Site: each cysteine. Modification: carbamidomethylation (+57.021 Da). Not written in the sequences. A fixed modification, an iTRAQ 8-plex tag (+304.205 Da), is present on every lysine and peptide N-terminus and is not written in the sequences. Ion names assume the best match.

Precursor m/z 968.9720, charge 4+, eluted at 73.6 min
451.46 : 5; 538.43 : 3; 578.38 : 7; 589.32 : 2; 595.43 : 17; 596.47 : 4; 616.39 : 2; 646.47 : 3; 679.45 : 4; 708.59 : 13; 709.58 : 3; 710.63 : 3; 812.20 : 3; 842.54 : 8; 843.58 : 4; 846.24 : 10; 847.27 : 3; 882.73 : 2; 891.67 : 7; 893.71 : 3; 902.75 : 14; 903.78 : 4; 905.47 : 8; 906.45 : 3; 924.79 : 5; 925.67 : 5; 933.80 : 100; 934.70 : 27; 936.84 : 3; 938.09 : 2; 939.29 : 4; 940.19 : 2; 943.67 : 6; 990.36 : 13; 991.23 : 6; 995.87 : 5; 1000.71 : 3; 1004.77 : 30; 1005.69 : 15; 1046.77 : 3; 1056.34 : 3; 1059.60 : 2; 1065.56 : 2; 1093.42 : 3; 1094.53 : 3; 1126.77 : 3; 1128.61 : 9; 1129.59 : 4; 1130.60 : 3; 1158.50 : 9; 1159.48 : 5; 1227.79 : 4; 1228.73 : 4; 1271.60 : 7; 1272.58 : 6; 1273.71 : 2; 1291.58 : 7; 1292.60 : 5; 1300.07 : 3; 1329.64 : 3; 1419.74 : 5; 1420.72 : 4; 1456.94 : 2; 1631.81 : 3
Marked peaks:
451.46,y1 +K
538.43,y2 +S
595.43,y3 +G
708.59,y4 +L
933.80,y14(2+)
990.36,y15(2+) +L
1046.77,y16(2+) +L
1126.77,y17(2+) +C
1227.79,y19(2+) +SD
679.45,b3 +CIT
842.54,b4 +Y
1000.71,b6 +TG
1128.61,b7 +Q
1419.74,b9 +YQ
1004.77,b14(2+)
596.47,y3 13C
709.58,y4 13C
843.58,b4 13C
1129.59,b7 13C
1420.72,b9 13C
Best match: CITYTGQYQSDCLLPQQFDCEPGVLGSK (0.99)
Modifications: only the fixed ones
Chemical formula: C154[13C]14H262N42[15N]2O54S3
Theoretical neutral mass: 3871.8681 Da
Precursor error: -2.4 ppm
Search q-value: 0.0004
Source protein: Tripartite motif-containing protein 26 (Trim26, P62603)
Residues: 337-364
Precursor neutral mass: 3871.859 Da
Order not shown by the fragments: C1-T3, T5-G6, Y8-Q9, S10-D11, P15-V24

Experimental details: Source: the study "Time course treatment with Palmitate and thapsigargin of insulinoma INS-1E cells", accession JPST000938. The material is from Rattus rattus. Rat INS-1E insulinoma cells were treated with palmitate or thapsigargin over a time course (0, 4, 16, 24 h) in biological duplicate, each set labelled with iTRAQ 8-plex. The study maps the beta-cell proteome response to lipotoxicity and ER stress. Sample conditions: material: INS-1E insulinoma cells; strain: INS-1E. The proteins were cleaved with trypsin. Instrument used: LTQ Orbitrap Velos. Fragmentation used: CID. The fragment scans are low resolution (about ±0.5 m/z).